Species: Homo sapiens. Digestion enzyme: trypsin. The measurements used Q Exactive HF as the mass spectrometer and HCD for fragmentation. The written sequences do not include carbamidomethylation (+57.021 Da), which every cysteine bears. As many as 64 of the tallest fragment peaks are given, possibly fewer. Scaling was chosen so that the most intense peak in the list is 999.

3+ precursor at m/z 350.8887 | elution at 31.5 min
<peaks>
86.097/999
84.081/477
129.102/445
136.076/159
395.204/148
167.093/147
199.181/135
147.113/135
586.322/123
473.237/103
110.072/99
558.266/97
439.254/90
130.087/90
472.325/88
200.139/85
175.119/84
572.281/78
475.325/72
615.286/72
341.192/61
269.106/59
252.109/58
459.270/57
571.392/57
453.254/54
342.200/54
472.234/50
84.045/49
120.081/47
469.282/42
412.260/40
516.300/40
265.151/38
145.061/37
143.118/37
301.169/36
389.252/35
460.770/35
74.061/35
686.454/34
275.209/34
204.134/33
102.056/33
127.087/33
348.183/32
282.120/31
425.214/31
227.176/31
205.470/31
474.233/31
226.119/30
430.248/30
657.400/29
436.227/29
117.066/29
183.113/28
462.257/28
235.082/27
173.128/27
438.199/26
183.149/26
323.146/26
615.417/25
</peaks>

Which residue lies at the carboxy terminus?
Lysine, written K.

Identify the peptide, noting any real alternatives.
INHALLNKK
P(correct): 0.99

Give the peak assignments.
86.10 -> imm(L/I), 84.08 -> imm(K-17), 129.10 -> y1-18, 147.11 -> y1, 110.07 -> imm(H), 130.09 -> y1-17, 200.14 -> a2, 469.28 -> y8^2, 412.26 -> y7^2, 389.25 -> y3, 460.77 -> y8-17^2, 74.06 -> y1^2, 686.45 -> y6, 275.21 -> y2, 436.23 -> b4, 323.15 -> int NHA, 615.42 -> y5

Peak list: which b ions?
b4.

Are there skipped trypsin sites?
Number missed: 1, directly after K8.

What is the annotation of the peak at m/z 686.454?
You are looking at y6 at m/z 686.454, which corresponds to the last 6 residues (ALLNKK), charge 1+.

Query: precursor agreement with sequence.
The error is +9.2 ppm relative to the theoretical m/z of 350.8855.